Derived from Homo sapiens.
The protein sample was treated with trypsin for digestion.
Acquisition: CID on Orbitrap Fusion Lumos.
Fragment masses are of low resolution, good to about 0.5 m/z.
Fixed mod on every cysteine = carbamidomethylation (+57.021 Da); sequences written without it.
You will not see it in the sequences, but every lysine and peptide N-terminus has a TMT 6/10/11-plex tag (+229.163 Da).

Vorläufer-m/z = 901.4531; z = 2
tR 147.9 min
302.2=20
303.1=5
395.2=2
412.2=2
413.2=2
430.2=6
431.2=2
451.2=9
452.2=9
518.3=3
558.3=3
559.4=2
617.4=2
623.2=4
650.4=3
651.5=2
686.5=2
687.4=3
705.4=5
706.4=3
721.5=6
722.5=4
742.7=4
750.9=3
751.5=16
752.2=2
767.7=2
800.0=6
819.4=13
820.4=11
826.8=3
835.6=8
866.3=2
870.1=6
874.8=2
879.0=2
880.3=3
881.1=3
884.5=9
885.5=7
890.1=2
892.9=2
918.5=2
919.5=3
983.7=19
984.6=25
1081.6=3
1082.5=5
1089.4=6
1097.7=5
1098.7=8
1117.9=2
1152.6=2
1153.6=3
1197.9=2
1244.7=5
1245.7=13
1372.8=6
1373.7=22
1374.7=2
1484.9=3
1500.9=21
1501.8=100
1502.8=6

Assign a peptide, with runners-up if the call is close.
1) SLGYAYVNFQQPAD [99%]

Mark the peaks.
302.2 [y3], 430.2 [y4], 431.2 [y4 isotope], 558.3 [y5], 650.4 [b4], 687.4 [y6-18], 705.4 [y6], 706.4 [y6 isotope], 721.5 [b5], 819.4 [y7], 884.5 [b6], 983.7 [b7], 1081.6 [y9], 1097.7 [b8], 1244.7 [b9], 1372.8 [b10], 1500.9 [b11]